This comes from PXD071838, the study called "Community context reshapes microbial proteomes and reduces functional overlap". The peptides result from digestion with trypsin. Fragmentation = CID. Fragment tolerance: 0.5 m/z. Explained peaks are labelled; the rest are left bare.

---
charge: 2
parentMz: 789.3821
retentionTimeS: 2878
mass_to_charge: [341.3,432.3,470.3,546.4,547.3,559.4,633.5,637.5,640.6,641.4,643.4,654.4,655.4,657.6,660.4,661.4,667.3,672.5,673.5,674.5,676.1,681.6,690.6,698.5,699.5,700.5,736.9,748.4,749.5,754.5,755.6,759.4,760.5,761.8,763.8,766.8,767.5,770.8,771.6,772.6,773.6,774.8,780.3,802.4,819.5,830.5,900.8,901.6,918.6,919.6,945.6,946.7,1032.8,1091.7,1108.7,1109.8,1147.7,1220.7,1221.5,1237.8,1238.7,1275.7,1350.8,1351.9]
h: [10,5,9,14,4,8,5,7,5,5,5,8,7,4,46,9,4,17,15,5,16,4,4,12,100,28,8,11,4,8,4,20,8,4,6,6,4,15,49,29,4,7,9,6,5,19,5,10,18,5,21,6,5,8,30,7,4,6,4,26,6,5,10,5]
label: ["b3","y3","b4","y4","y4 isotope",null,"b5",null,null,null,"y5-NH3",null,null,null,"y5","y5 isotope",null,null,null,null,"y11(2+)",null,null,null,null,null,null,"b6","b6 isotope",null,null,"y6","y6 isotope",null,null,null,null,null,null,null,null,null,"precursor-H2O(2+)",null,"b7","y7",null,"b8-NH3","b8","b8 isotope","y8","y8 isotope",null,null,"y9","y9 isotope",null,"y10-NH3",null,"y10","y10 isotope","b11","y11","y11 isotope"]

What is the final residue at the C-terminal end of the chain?
That is arginine (R).

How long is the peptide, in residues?
Residues: 13.

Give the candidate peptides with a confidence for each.
NLLEYDAVNNEQR (99%)

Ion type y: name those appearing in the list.
y3, y4, y5, y6, y7, y8, y9, y10 and y11.

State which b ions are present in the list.
b3, b4, b5, b6, b7, b8 and b11.